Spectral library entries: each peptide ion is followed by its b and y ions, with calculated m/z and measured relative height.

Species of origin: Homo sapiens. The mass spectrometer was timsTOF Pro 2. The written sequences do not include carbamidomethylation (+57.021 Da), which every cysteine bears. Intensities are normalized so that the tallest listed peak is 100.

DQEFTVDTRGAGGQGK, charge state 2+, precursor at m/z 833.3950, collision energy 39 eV
1422.70   6.71 y14
1293.65   54.49 y13
1146.59   36.57 y12
1092.50   79.83 b9
1045.54   70.17 y11
946.47   51.51 y10
835.35   45.53 b7
831.44   40.31 y9
730.40   73.88 y8
720.32   50.00 b6
621.25   100.00 b5
520.20   61.18 b4
373.14   73.88 b3
244.09   82.81 b2

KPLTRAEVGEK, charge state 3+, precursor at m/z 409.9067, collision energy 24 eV
1002.56   31.57 y9
952.56   21.39 b9
889.47   22.03 y8
550.31   100.00 y10(2+)
541.30   39.79 b10(2+)
501.78   54.30 y9(2+)
445.24   45.07 y8(2+)
432.25   31.57 y4
333.18   17.76 y3
276.16   34.55 y2

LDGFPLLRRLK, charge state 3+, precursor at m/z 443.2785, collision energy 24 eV
895.62   14.31 y7
607.87   100.00 y10(2+)
550.36   58.01 y9(2+)
448.31   32.57 y7(2+)
416.30   24.29 y3
286.14   18.26 b3

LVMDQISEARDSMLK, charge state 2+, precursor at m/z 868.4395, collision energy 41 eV
1523.72   44.07 y13
1392.68   31.47 y12
1277.65   6.99 y11
1149.59   57.32 y10
1143.58   58.06 b10
1036.51   74.12 y9
949.48   38.45 y8
820.43   7.69 y7
700.37   48.24 b6
587.29   56.64 b5
478.27   100.00 y4
459.23   45.46 b4
260.20   88.82 y2